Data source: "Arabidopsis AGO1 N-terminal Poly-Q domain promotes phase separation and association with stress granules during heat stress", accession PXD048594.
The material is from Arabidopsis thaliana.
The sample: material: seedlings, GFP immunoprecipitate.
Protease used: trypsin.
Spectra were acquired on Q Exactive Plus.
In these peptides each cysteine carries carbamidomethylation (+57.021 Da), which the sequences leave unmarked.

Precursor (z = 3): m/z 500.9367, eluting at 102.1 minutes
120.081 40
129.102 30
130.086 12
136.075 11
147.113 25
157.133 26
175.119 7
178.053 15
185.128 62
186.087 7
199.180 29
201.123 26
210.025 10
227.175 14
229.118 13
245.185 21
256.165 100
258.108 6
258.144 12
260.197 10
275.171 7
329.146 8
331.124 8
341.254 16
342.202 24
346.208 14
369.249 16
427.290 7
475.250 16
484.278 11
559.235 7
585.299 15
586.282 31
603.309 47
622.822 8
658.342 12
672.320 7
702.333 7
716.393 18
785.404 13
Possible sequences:
- ILDISNEIQEAQK | 99%
PTMs: none
Chemical formula: C64H109N17O24
Calculated mass: 1499.7831 Da
Share of listed intensity explained: 42%
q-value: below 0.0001
Measured neutral mass: 1499.788 Da
Annotated peaks:
ion	m/z
y5	603.309
y5-NH3	586.282
y1-H2O	129.102
a2	199.180
y1	147.113
b3	342.202
y6	716.393
y4	475.250
y5-H2O	585.299
b2	227.175
y3	346.208
b7	785.404
y1-NH3	130.086
y2-NH3	258.144
int(SNE)	331.124
int(QEA)	329.146
y2	275.171